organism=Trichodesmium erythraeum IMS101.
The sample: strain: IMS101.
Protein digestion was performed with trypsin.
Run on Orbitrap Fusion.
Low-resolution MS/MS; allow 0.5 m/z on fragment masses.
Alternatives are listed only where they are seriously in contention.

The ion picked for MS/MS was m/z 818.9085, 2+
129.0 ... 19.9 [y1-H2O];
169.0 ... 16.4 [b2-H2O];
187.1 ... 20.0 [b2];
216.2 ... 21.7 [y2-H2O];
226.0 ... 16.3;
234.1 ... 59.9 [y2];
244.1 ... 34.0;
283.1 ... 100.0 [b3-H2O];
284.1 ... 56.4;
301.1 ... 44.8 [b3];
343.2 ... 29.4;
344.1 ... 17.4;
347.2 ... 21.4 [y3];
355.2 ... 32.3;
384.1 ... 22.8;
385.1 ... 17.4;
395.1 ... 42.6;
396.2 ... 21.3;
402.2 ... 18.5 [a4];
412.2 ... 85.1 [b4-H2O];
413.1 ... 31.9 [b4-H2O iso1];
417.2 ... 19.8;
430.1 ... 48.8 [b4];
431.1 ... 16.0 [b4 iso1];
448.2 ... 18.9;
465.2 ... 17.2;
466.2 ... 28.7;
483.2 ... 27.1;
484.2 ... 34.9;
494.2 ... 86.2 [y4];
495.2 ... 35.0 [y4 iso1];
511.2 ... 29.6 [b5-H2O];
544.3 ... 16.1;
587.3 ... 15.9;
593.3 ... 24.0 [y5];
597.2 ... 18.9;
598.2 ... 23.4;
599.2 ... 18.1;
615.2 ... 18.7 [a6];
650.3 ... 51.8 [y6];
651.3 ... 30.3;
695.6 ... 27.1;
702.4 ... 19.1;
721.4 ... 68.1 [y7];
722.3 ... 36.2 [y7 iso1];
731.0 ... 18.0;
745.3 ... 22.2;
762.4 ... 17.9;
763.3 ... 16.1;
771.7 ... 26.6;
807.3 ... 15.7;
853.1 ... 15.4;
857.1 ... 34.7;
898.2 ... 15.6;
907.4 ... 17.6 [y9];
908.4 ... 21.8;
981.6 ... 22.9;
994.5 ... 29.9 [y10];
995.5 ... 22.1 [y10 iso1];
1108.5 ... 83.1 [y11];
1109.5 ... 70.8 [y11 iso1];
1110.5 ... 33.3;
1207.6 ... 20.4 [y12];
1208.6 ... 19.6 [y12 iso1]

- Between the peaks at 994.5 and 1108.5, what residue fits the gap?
  The residue matching the gap of 114.0 is asparagine (N), residue mass 114.0.

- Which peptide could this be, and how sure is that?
  * EGNEVNSSVAGVFISK: 90%

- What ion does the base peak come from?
  The signal at m/z 283.1 corresponds to b3-H2O, namely the first 3 residues (EGN), charge 1+ after loss of water.

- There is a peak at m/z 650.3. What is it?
  m/z 650.3 is identified as y6, representing the last 6 residues (GVFISK), charge 1+.

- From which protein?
  Tic22-like (Tery_1641, Q115A9), residues 63 to 78.